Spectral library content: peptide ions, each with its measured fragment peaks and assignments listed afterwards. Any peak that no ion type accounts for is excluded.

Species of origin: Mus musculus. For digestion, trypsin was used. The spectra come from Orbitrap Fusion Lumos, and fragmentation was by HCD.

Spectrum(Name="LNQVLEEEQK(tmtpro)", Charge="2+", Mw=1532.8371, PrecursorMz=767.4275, ions=[
    (101.071,444,"Imm-Q"),
    (200.139,254,"a2+"),
    (211.108,140,"b2-NH3+"),
    (228.134,654,"b2+"),
    (305.215,306,"whole tag"),
    (339.166,275,"b3-NH3+"),
    (341.219,98,"int(QVL)"),
    (342.178,320,"int(NQV)"),
    (356.193,1000,"b3+"),
    (438.233,100,"b4-NH3+"),
    (451.320,743,"y1+"),
    (455.261,220,"b4+"),
    (562.353,198,"y2-NH3+"),
    (579.379,427,"y2+"),
    (690.412,106,"y3-H2O+"),
    (708.422,434,"y3+"),
    (758.917,95,"parent-NH3++"),
    (819.455,98,"y4-H2O+"),
    (820.455,103,"y4-H2O+ isotope"),
    (837.465,447,"y4+"),
    (966.508,371,"y5+"),
    (1079.591,350,"y6+")
])
Probability: 0.99

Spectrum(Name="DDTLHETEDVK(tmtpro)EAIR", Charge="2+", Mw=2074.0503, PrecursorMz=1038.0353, ions=[
    (110.072,1000,"Imm-H"),
    (175.119,551,"y1+"),
    (231.062,358,"b2+"),
    (267.110,336,"int(HE)"),
    (314.099,400,"b3-H2O+"),
    (332.110,450,"b3+"),
    (359.241,391,"y3+"),
    (554.260,237,"a5+"),
    (582.252,601,"b5+"),
    (711.295,340,"b6+"),
    (815.943,950,"y11++"),
    (872.481,234,"y12++"),
    (920.594,205,"y5+"),
    (923.009,462,"y13++"),
    (980.520,321,"y14++"),
    (1019.656,647,"y6+"),
    (1029.028,340,"parent-H2O++"),
    (1056.412,231,"b9+"),
    (1134.691,516,"y7+"),
    (1263.718,312,"y8+"),
    (1364.768,885,"y9+"),
    (1493.816,781,"y10+"),
    (1630.868,424,"y11+")
])
Probability: 0.99

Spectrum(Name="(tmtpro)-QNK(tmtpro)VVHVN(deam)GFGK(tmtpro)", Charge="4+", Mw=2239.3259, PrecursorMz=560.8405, ions=[
    (110.071,386,"Imm-H"),
    (120.081,72,"Imm-F"),
    (305.214,151,"whole tag"),
    (352.163,68,"int(HVN(deam))"),
    (433.273,605,"b1+"),
    (438.944,229,"b6+++"),
    (451.321,843,"y1+"),
    (490.313,431,"b3++"),
    (508.343,242,"y2+"),
    (510.308,118,"b8+++"),
    (539.848,681,"b4++"),
    (589.382,1000,"b5++"),
    (655.413,95,"y3+"),
    (657.911,122,"b6++"),
    (695.410,65,"y4-NH3+"),
    (712.432,460,"y4+"),
    (827.461,363,"y5+"),
    (926.529,106,"y6+")
])
Probability: 0.99

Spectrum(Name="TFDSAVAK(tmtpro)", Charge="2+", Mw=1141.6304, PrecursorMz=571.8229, ions=[
    (120.081,125,"Imm-F"),
    (143.118,25,"int(AV-CO)"),
    (159.077,28,"int(SA)"),
    (171.113,17,"int(AV)"),
    (185.056,42,"int(DS-H2O)"),
    (203.066,66,"int(DS)"),
    (221.129,787,"a2+"),
    (231.113,27,"b2-H2O+"),
    (249.124,215,"b2+"),
    (256.093,139,"int(DSA-H2O)"),
    (258.145,24,"int(SAV)"),
    (263.103,90,"int(FD)"),
    (274.104,73,"int(DSA)"),
    (305.215,60,"whole tag"),
    (332.125,58,"int(FDS-H2O)"),
    (346.140,46,"b3-H2O+"),
    (350.135,49,"int(FDS)"),
    (364.151,178,"b3+"),
    (373.172,22,"int(DSAV)"),
    (421.172,17,"int(FDSA)"),
    (433.173,71,"b4-H2O+"),
    (451.184,37,"b4+"),
    (451.321,472,"y1+"),
    (494.226,18,"a5+"),
    (504.210,82,"b5-H2O+"),
    (504.348,15,"y2-H2O+"),
    (522.221,46,"b5+"),
    (522.358,1000,"y2+"),
    (603.278,18,"b6-H2O+"),
    (621.427,486,"y3+"),
    (692.464,136,"y4+"),
    (779.498,109,"y5+"),
    (876.515,20,"y6-H2O+"),
    (894.524,136,"y6+")
])
Probability: 0.99